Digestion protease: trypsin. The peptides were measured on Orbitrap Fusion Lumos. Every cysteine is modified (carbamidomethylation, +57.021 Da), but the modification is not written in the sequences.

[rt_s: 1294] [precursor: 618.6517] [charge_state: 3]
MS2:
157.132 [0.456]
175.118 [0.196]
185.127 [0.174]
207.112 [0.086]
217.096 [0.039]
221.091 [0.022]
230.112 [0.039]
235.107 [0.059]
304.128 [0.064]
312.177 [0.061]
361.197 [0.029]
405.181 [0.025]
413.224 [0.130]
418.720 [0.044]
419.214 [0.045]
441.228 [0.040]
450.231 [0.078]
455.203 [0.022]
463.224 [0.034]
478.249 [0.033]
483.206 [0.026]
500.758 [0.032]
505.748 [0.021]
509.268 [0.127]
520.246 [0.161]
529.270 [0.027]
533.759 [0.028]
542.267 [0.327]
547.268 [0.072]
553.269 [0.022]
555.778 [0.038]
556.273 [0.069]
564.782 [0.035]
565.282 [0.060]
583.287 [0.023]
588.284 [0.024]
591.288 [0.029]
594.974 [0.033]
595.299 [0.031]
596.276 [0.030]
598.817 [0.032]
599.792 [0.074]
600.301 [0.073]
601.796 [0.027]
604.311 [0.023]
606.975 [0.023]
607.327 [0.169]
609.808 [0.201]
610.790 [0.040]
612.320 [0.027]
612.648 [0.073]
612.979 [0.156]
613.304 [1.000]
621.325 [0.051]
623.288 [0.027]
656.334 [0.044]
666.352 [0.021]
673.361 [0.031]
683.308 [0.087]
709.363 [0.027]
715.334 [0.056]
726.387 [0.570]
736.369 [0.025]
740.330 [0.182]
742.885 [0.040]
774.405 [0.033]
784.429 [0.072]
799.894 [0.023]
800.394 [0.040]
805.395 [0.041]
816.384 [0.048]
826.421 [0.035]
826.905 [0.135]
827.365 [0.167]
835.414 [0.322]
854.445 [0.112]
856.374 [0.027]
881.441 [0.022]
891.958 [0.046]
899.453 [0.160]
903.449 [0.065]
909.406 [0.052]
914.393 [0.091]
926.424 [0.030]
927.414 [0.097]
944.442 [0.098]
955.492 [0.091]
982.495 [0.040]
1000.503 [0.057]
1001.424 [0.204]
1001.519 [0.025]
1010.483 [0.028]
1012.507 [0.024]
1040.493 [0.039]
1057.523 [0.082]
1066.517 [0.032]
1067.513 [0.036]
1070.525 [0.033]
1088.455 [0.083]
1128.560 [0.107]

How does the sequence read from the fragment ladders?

Precursor m/z 618.6517 at 3+ works out to 1852.933 Da neutral mass.

y fragments, read from the C-terminus, starting with one water and one proton (19.018):
y1 175.118: +156.100 = R
y2 312.177: +137.059 = H
y3 413.224: +101.047 = T
y4 542.267: +129.043 = E
y5 613.304: +71.037 = A
y6 726.387: +113.083 = L/I
y7 854.445: +128.058 = Q
y8 955.492: +101.047 = T
y9 1070.525: +115.033 = D
From the last y ion to the whole peptide (MH+): 783.42 = a stretch that the mass alone does not identify

b-ion series, N-terminus onward, starting at 1.007 (a proton):
b2 185.127: +184.120 = a gap that could be A + L/I
b 656.334: +471.207 = a stretch that the mass alone does not identify
b 784.429: +128.095 = K
b 899.453: +115.024 = D
b 1000.503: +101.050 = T
b 1128.560: +128.057 = Q

Together the steps give {184.120}{471.207}KDTQLAETHR, with each open stretch written as its mass. Leu and Ile weigh the same, so both are written L.

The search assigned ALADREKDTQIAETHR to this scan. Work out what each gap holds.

184.120 Da is AL, whose residues add up to 184.121.
471.207 Da is ADRE, whose residues add up to 471.208.
The peptide's calculated mass is 1852.939 Da.

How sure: 99%
Fragment matches: a2 = 157.132; y1 = 175.118; b2 = 185.127; internal-TQ = 230.112; y2 = 312.177; y3 = 413.224; y7-18^2 = 418.720; y7-17^2 = 419.214; b8-18^2 = 441.228; b8^2 = 450.231; y8^2 = 478.249; b9^2 = 500.758; internal-DREK = 529.270; y4 = 542.267; b10-18^2 = 555.778; b10-17^2 = 556.273; b10^2 = 564.782; y15^3 = 594.974; y5-18 = 595.299; y5-17 = 596.276; b11-18^2 = 612.320; parent-18^3 = 612.648; parent-17^3 = 612.979; y5 = 613.304; b11^2 = 621.325; b6 = 656.334; y6-17 = 709.363; y6 = 726.387; b7 = 784.429; y13^2 = 799.894; y13^2 iso1 = 800.394; y14-17^2 = 826.905; y14^2 = 835.414; y7 = 854.445; b8-18 = 881.441; y15^2 = 891.958; b8 = 899.453; y8 = 955.492; b9-18 = 982.495; b9 = 1000.503; y9 = 1070.525; b10 = 1128.560
Looks chimeric with: FSSSSGYGGGSSR, 2+, precursor 618.27. Ions: b2 = 235.107; y5 = 463.224; y6 = 520.246; y7 = 683.308; y8 = 740.330; y9 = 827.365; y10 = 914.393; y11 = 1001.424; y12 = 1088.455